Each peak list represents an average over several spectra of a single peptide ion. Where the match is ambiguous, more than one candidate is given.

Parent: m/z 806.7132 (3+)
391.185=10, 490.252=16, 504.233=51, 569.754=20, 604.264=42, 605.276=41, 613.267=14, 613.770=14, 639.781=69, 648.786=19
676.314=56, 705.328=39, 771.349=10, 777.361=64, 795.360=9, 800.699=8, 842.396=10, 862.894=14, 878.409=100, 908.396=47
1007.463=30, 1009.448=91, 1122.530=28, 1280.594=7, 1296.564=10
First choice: HPTWSPAMVMSAIMTTADVTDR - high, 99%
PTMs: none; Molecular formula: C103H164N28O33S3; Cleavages seen: 12 of 21; Order not fixed by the main ion series: H1-A7, T20-R22
Assigned peaks:
- 391.185: y3
- 490.252: y4
- 504.233: b9^2+
- 569.754: b10^2+
- 604.264: b11-18^2+
- 605.276: y5
- 613.267: b11^2+
- 613.770: b11^2+ isotope
- 639.781: b12-18^2+
- 648.786: b12^2+
- 676.314: y6
- 705.328: b13^2+
- 777.361: b7
- 800.699: parent-18^3+
- 862.894: b16-18^2+
- 878.409: y8
- 908.396: b8
- 1007.463: b9
- 1009.448: y9
- 1122.530: y10
- 1280.594: y12
- 1296.564: b12

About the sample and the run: Source organism: Zea mays. Fragmented using CID.